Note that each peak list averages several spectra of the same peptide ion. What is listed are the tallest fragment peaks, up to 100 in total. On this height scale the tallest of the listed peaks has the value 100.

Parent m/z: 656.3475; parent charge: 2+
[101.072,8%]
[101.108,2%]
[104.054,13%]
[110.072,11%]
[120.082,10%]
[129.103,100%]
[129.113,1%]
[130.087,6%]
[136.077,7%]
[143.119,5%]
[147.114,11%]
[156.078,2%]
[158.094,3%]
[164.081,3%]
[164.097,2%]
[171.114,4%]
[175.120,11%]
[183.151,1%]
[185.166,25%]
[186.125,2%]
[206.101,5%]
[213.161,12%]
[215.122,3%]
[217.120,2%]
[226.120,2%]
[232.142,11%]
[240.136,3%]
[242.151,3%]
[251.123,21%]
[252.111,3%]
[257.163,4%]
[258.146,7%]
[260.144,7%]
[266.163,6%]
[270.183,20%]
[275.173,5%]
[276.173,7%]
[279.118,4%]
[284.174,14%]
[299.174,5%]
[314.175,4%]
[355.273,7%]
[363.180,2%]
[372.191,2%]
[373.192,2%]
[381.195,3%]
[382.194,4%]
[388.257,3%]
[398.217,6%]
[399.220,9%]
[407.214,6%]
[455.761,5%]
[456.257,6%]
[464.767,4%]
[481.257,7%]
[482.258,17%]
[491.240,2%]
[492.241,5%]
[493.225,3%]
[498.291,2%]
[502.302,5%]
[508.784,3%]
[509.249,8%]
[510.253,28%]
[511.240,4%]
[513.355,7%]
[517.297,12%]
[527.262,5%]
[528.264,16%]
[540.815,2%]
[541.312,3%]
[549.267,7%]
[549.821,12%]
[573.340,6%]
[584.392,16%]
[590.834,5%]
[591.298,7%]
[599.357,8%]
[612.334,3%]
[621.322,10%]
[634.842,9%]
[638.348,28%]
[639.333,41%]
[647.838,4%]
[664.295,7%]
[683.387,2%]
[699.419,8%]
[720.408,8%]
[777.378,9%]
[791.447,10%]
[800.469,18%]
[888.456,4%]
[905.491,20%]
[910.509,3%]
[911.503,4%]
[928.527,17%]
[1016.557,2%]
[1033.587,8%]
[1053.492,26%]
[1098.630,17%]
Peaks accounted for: immonium Q 101.072, immonium K 101.108, immonium M 104.054, immonium F 120.082, y1-18 129.103, y1-17 130.087, y1 147.114, a2 251.123, y2-18 257.163, y2-17 258.146, y2 275.173, b2 279.118, int. ANL 299.174, y3 388.257, b3 407.214, y4 502.302, y9-17(2+) 508.784, y9(2+) 517.297, y5 573.340, y10(2+) 590.834, parent-17(2+) 647.838, y6 720.408, y7 791.447, y8-17 888.456, y8 905.491, y9-17 1016.557, y9 1033.587
Peptide call: MFKNAFANLQK
Estimated confidence: 99%
Molecular formula: C60H94N16O15S
Monoisotopic mass: 1310.6805 Da
Intensity explained: 33%
Organism: Escherichia coli
Order not shown by the fragments: none

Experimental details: The sample under study is from Escherichia coli. The spectra were recorded with HCD fragmentation.